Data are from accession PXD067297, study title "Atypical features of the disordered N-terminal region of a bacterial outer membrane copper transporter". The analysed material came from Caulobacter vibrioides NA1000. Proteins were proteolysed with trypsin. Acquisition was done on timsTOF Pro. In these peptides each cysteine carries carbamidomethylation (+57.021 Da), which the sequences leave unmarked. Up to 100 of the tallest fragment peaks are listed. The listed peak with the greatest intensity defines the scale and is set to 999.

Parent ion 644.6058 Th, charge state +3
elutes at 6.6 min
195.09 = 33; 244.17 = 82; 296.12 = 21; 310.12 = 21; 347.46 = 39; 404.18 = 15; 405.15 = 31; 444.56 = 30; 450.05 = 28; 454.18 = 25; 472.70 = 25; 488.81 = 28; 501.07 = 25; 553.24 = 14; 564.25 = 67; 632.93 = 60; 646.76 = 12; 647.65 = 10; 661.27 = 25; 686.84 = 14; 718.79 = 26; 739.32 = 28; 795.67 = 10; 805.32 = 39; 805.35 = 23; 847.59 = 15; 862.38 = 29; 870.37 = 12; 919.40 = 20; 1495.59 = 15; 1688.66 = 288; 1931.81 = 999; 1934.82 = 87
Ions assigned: y2 (244.17); y7 (805.35); y8 (862.38); y9 (919.40); y11²⁺ (564.25); b2 (195.09); b3 (310.12); b5 (553.24); b7 (805.32); b13²⁺ (661.27); b16 (1688.66); precursor (1931.81)
Interpretation: GHDKDHDHAGGGHHDDPK (very strong)
Theoretical neutral mass: 1930.8055 Da | Share of listed intensity explained: 75% | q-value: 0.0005 | From protein: Stalk cross-band protein StpD (stpD, A0A0H3C9Z9) | Position in protein: 146-163 | Taxon: Caulobacter vibrioides | Stretches of unproven order: G1-H2, K4-D5, H6-D7, H8-A9, G12-H13, H14-D16, P17-K18